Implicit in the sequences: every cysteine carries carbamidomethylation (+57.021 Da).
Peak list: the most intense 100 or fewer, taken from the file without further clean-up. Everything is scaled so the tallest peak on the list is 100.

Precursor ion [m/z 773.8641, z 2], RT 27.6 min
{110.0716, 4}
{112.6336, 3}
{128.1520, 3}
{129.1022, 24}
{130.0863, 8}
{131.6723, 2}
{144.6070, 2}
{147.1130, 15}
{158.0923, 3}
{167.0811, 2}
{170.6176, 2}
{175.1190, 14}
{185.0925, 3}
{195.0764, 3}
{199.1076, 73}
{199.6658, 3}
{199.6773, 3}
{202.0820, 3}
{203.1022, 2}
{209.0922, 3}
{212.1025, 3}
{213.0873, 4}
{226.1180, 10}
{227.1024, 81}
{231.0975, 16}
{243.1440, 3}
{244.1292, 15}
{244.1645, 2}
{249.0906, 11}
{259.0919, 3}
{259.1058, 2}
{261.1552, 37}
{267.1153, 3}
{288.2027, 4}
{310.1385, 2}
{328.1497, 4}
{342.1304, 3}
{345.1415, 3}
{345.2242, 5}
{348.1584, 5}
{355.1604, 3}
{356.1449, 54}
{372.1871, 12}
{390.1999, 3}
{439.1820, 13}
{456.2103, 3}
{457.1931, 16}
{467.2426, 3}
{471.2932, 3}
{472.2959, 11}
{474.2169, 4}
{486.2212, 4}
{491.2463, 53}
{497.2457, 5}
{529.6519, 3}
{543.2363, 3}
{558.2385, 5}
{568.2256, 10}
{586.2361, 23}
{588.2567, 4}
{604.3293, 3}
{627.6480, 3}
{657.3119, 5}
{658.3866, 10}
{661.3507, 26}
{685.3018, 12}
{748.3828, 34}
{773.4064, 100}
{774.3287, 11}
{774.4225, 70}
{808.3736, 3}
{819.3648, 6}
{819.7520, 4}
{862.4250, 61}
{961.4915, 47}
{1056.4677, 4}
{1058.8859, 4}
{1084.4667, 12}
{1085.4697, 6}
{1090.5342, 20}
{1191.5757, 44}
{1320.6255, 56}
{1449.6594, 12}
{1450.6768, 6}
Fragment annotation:
147.11 y1 +K
261.16 y2 +N
390.20 y3 +E
491.25 y4 +T
604.33 y5 +I
661.35 y6 +G
748.38 y7 +S
862.43 y8 +N
961.49 y9 +V
1090.53 y10 +E
1191.58 y11 +T
1320.63 y12 +E
1449.66 y13 +E
227.10 b2 +PE
356.14 b3 +E
457.19 b4 +T
586.24 b5 +E
685.30 b6 +V
129.10 y1-H2O
130.09 y1-NH3
243.14 y2-H2O
244.13 y2-NH3
372.19 y3-H2O
474.22 y4-NH3
209.09 b2-H2O
439.18 b4-H2O
568.23 b5-H2O
199.11 a2
328.15 a3
558.24 a5
657.31 a6
202.08 int(NS)
203.10 int(ET-CO)
213.09 int(ET-H2O)
231.10 int(ET)
259.09 int(EE)
259.11 int(NSG)
345.14 int(TEN)
Top candidate: PEETEVNSGITENK
Assignment confidence: 99%
PTMs: none | Error: -1.4 ppm | Intensity explained: 68% | Cleavages seen: 13 of 13 | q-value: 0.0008 | Taxon: Schistosoma mansoni | Measured neutral mass: 1545.714 Da

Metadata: The sample was sourced from Schistosoma mansoni. Sample details: material: esophageal fragment; time: adult, 45 days after mouse infection. Enzyme used for proteolysis: trypsin.